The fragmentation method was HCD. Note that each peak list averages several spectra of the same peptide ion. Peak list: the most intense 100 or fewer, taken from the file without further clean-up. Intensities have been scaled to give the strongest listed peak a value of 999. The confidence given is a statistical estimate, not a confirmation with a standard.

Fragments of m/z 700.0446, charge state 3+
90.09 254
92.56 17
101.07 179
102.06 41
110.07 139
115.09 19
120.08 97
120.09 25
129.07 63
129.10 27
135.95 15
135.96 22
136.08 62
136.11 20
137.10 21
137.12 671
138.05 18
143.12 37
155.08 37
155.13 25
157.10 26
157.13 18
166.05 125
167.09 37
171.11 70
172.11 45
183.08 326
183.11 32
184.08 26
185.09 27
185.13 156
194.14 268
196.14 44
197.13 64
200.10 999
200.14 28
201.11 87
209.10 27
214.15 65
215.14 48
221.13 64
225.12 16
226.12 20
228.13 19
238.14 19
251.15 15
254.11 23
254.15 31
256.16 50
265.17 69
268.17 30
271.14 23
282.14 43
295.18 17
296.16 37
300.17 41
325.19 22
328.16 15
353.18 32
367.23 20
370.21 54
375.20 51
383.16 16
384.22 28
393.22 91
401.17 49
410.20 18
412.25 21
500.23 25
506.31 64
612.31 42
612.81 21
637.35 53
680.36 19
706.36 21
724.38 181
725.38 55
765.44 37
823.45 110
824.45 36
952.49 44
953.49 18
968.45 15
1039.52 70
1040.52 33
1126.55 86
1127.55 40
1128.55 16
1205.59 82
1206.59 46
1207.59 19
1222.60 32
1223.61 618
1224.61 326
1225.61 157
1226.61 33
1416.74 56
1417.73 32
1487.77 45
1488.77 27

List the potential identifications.
  AQVAQIAGK(+8.01)PSSEVSMIHAR(+10.01) (confidence 0.99)

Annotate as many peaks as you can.
Imm-Q 101.07
Imm-E 102.06
Imm-H 110.07
internal AG 129.07
internal VA-CO 143.12
internal PS-CO 157.10
internal VA 171.11
a2 172.11
b2-NH3 183.08
b2-NH3 isotope 184.08
internal PS 185.09
y1 185.13
internal GK(+8.01) 194.14
b2 200.10
internal QV-CO 200.14
b2 isotope 201.11
internal HA 209.10
internal QV 228.13
internal IH 251.15
y2 256.16
internal AGK(+8.01) 265.17
b3-NH3 282.14
b4-NH3 353.18
b4 370.21
internal AQIA 384.22
y3 393.22
internal PSSE 401.17
internal VAQI 412.25
internal PSSEV 500.23
y4 506.31
y11++ 612.31
y11++ isotope 612.81
y5 637.35
y12++ 680.36
y6 724.38
y6 isotope 725.38
y7 823.45
y7 isotope 824.45
y8 952.49
y8 isotope 953.49
y9 1039.52
y9 isotope 1040.52
y10 1126.55
y10 isotope 1127.55
y10 2nd isotope 1128.55
y11-H2O 1205.59
y11-H2O isotope 1206.59
y11-H2O 2nd isotope 1207.59
y11 1223.61
y11 isotope 1224.61
y11 2nd isotope 1225.61
y11 3rd isotope 1226.61
y13 1416.74
y13 isotope 1417.73
y14 1487.77
y14 isotope 1488.77

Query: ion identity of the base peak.
The ion b2 gives the peak at m/z 200.10; it corresponds to the first 2 residues (AQ), charge 1+.

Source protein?
Osmotically-inducible putative lipoprotein OsmE (osmE, P0ADB1), residues 46 to 65.